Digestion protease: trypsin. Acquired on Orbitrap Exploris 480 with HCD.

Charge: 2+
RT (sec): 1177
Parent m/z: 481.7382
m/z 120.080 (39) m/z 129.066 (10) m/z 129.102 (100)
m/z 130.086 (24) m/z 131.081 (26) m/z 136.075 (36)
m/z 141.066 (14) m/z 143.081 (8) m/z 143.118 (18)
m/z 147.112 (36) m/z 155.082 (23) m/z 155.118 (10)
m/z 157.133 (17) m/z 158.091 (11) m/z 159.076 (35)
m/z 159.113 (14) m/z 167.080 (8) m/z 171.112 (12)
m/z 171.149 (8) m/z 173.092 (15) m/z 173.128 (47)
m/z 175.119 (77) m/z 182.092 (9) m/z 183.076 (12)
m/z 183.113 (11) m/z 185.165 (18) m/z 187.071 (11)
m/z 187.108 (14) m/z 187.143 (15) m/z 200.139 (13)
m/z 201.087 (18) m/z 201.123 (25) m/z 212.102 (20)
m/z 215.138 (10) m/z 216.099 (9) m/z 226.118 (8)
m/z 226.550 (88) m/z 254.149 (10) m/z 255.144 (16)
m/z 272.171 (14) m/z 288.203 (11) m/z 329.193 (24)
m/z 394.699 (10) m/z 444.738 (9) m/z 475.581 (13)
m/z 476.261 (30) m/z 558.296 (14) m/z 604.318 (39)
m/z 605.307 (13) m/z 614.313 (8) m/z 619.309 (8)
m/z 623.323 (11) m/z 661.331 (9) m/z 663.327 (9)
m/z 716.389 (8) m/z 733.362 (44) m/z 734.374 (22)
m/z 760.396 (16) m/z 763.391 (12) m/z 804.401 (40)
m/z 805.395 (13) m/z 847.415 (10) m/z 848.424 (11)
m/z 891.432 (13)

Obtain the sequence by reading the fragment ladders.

The precursor at m/z 481.7382 with charge 2+ has a neutral mass of 961.462 Da.

y series, read from the C-terminus, beginning at water plus a proton (19.018):
y1 175.119: +156.101 = R
y2 272.171: +97.052 = P
y3 329.193: +57.022 = G
y4 476.261: +147.068 = F
y5 604.318: +128.057 = Q
y6 733.362: +129.044 = E
y7 804.401: +71.039 = A
y8 891.432: +87.031 = S
MH+ - last y ion: 71.04 = A

ASAEQFGPR is the matched peptide, and its calculated mass is 961.462 Da.

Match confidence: confident
Peak identities: 175.119 -> y1+ | 733.362 -> y6+ | 804.401 -> y7+ | 120.080 -> immonium F | 604.318 -> y5+ | 159.076 -> b2+ | 476.261 -> y4+ | 131.081 -> a2+ | 329.193 -> y3+ | 212.102 -> b3-H2O+ | 255.144 -> y2-NH3+ | 272.171 -> y2+ | 141.066 -> b2-H2O+ | 891.432 -> y8+ | 158.091 -> y1-NH3+